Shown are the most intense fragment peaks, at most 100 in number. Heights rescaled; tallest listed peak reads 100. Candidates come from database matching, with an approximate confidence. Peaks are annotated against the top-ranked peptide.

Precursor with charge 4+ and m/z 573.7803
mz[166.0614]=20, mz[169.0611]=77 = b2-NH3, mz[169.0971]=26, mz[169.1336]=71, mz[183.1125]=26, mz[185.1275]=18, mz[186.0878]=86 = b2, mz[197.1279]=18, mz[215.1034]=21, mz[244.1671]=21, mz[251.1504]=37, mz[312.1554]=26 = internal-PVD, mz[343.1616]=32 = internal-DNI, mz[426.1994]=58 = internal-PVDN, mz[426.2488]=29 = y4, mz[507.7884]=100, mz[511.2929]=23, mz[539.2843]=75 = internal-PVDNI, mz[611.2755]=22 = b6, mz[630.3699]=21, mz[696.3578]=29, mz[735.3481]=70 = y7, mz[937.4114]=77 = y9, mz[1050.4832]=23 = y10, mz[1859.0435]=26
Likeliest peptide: GQPVDNIVFGNTLSDDGHHAAK, fairly high
Chemical formula: C98H150N30O34
Calculated monoisotopic mass: 2291.0931 Da
Matched intensity: 56%
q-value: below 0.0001
Protein match: site-specific DNA-methyltransferase (adenine-specific) (CCNA_00656, A0A0H3C6A9)
Position in protein: 256-277
Neutral mass: 2291.092 Da

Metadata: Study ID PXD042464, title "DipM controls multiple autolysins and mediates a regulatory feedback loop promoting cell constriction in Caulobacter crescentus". The sample analysed here came from Caulobacter vibrioides. Sample conditions: strain: NA1000 derivative; material: cells; extract: anti-FLAG co-immunoprecipitation after formaldehyde crosslinking. The protease used was trypsin. Instrument and fragmentation method: Q Exactive Plus, HCD.